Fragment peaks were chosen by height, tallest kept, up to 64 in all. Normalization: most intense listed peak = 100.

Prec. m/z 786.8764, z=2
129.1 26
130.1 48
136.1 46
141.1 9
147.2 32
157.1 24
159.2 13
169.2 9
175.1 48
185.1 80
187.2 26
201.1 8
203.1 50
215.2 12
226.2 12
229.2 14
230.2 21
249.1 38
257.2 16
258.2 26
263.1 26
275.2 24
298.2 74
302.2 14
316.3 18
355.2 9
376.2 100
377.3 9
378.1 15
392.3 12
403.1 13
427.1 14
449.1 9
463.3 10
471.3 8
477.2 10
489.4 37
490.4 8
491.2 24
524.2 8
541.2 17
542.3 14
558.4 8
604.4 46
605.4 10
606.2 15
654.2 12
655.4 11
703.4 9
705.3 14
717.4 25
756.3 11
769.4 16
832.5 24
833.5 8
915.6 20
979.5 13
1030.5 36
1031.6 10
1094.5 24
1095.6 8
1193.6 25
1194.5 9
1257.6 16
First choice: TTLYDM(ox)DIDITQK
Certainty: 99%
Modifications: oxidation on M6
Calculated monoisotopic mass: 1571.7389 Da
Share of listed intensity explained: 58%
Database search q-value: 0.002
Source protein: WD repeat-containing protein 62 (WDR62, O43379)
Position in protein: 629-641
Measured neutral mass: 1571.738 Da
Ions assigned: 376.2: y3, 185.1: b2-H2O, 298.2: b3-H2O, 203.1: b2, 175.1: a2, 130.1: y1-NH3, 604.4: y5, 136.1: immonium Y, 489.4: y4, 147.2: y1, 129.1: y1-H2O, 258.2: y2-NH3, 717.4: y6, 832.5: y7, 1094.5: y9, 275.2: y2, 316.3: b3, 257.2: y2-H2O, 1257.6: y10, 979.5: y8, 605.4: y5 isotope, 377.3: y3 isotope, 1095.6: y9 isotope, 833.5: y7 isotope, 471.3: y4-H2O

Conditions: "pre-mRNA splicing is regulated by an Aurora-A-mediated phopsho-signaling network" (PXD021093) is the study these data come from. Origin (species): Homo sapiens. Recorded for this sample: strain: U2OS; material: whole cell extract; treatment: paclitaxel (mitotic arrest); dose: 1 µg/ml; time: 18 h; extract: anti-GFP affinity purification, on-bead digest. Digestion of the proteins employed trypsin. Acquired on Orbitrap Fusion. Low-resolution MS/MS; allow 0.5 m/z on fragment masses.